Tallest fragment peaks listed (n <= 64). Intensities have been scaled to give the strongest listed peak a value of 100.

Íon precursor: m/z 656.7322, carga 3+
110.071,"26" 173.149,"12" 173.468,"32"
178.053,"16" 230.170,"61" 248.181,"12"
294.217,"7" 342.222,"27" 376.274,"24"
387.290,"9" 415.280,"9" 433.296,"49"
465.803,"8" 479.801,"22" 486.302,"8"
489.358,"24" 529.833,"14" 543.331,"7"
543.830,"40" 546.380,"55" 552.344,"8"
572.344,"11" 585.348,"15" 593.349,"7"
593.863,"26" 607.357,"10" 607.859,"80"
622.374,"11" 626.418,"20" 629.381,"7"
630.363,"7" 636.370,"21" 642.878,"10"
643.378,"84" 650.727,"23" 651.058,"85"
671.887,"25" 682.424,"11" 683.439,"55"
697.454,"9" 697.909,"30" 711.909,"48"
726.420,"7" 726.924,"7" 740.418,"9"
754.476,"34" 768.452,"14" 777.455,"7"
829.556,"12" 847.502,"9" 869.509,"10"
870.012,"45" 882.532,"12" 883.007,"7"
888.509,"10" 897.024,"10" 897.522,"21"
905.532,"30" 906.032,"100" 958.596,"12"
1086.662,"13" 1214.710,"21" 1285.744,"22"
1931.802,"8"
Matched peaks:
Imm-H	110.071
tag ion	230.170
b_1^2	294.217
y_3^2	342.222
y_1	376.274
b_3^2	415.280
b_4^2	479.801
y_2	489.358
b_5^2	543.830
b_6^2	607.859
b_7^2	643.378
precursor-18^3	650.727
precursor-17^3	651.058
y_3	683.439
b_8^2	740.418
y_4	754.476
b_3	829.556
y_5	882.532
b_4	958.596
b_5	1086.662
b_6	1214.710
b_7	1285.744
Sequence: [TMT6plex]-K[TMT6plex]LEEQQAH[Carbamidomethyl]LK[TMT6plex]
How sure: likely
Observed mass: 1967.175 Da

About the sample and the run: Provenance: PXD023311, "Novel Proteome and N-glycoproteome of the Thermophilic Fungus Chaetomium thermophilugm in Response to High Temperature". Sample organism: Thermochaetoides thermophila. Sample details: strain: CGMCC 3.17990; material: mycelium; medium: CCM medium; time: 3 days growth; temperature: 30, 50 and 55 °C mixed in one TMT set; fraction: 3. The enzyme used for digestion was trypsin. Peptides were fragmented with HCD and the spectra were recorded on Q Exactive Plus.